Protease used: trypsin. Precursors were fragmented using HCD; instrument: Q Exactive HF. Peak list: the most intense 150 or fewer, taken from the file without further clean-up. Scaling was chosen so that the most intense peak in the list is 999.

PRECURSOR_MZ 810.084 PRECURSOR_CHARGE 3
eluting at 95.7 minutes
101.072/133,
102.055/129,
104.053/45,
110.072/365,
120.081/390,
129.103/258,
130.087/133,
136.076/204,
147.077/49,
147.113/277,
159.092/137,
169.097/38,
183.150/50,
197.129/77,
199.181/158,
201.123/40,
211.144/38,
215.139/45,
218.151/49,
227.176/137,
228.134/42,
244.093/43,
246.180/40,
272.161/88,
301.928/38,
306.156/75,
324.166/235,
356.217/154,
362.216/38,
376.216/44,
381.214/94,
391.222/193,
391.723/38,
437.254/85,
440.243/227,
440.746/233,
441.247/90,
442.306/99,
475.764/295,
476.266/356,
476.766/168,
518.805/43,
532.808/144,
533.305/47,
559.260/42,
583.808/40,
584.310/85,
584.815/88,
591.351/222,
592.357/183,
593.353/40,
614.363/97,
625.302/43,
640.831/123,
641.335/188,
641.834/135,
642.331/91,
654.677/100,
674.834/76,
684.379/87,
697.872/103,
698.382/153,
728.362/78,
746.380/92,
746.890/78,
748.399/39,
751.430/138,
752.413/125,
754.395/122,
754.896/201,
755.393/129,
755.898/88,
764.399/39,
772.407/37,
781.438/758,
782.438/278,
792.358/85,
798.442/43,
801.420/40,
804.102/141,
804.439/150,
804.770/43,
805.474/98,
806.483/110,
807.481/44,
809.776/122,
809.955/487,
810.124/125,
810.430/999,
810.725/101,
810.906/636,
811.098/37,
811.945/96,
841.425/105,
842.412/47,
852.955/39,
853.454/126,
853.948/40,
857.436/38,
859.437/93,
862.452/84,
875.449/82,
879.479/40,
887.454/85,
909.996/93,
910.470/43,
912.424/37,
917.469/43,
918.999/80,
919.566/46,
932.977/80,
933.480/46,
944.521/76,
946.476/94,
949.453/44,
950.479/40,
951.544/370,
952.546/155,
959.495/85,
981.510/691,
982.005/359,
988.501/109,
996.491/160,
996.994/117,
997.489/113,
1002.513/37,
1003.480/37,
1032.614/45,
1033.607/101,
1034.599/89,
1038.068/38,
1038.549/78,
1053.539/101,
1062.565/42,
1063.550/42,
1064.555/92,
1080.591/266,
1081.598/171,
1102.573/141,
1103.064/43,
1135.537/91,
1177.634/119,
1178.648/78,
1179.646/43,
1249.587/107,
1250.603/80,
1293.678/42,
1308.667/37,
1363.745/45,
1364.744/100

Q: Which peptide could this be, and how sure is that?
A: SVHITFSSFENVEGLPAFRYK, 0.99

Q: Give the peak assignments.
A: 781.438 y6+, 120.081 imm(F), 951.544 y8+, 110.072 imm(H), 476.266 y8++, 782.438 y6+ isotope, 147.113 y1+, 1080.591 y9+, 129.103 y1-H2O+, 324.166 b3+, 136.076 imm(Y), 391.222 y6++, 1081.598 y9+ isotope, 476.766 y8++ isotope, 996.491 y17++, 952.546 y8+ isotope, 130.087 y1-NH3+, 102.055 imm(E), 754.395 b7-H2O+, 996.994 y17++ isotope, 997.489 y17++ 2nd isotope, 988.501 b9-H2O+, 1249.587 b11+, 841.425 b8-H2O+, 859.437 b8+, 1135.537 b10+, 684.379 y5+, 437.254 b4+, 674.834 b12++, 306.156 b3-H2O+, 147.077 y2-NH3++, 625.302 b11++, 559.260 b10-H2O++, 1062.565 y9-H2O+, 1293.678 y11+, 1063.550 y9-NH3+, 764.399 y6-NH3+, 169.097 b2-H2O+, 391.723 y6++ isotope, 772.407 b7+
Apparently also in the isolation window: STRGLVHQAICNLNITLPIYAK (3+, m/z 809.12): 218.151 y2+, 381.214 y3+, 591.351 y5+, 614.363 b6+, 879.479 b8+, 1032.614 y9+